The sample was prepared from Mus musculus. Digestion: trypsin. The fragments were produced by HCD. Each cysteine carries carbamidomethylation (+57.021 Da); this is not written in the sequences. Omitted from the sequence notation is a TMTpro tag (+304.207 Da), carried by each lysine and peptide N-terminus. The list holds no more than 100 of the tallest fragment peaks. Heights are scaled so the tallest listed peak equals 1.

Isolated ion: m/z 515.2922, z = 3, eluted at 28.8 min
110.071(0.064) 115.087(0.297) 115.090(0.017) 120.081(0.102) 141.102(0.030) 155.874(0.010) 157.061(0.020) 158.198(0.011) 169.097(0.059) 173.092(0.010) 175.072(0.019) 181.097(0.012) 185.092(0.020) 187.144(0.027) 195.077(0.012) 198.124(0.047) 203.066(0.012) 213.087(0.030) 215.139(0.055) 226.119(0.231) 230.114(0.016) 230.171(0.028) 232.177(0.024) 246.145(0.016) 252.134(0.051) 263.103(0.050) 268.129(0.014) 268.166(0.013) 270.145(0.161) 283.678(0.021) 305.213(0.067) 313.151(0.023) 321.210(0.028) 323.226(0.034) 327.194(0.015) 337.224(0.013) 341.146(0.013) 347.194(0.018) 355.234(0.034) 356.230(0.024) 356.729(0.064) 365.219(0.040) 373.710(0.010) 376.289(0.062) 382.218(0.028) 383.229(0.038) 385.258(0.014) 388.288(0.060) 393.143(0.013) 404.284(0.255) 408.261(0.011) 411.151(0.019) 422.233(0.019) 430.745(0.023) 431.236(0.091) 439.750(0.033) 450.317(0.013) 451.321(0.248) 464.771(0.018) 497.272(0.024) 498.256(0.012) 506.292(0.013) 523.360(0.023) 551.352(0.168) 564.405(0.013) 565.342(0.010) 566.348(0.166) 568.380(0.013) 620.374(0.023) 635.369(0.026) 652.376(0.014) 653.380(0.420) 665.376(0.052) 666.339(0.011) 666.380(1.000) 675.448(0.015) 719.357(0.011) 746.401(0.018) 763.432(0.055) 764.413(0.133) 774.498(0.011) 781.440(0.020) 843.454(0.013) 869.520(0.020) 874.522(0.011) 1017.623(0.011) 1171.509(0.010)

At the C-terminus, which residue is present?
K (lysine).

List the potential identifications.
* VFDPQSDK, near certain

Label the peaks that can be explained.
451.321 = y1, 566.348 = y2, 283.678 = y2 2+, 653.380 = y3, 327.194 = y3 2+, 781.440 = y4, 439.750 = y5 2+, 404.284 = b1, 551.352 = b2, 666.380 = b3, 763.432 = b4, 635.369 = y3-H2O, 764.413 = y4-NH3, 382.218 = y4-H2O 2+, 430.745 = y5-H2O 2+, 431.236 = y5-NH3 2+, 376.289 = a1, 523.360 = a2, 175.072 = internal SD-CO, 185.092 = internal DP-CO, 198.124 = internal PQ-CO, 203.066 = internal SD, 213.087 = internal DP, 226.119 = internal PQ, 263.103 = internal FD, 313.151 = internal PQS, 341.146 = internal DPQ, 120.081 = Imm-F, 305.213 = intact tag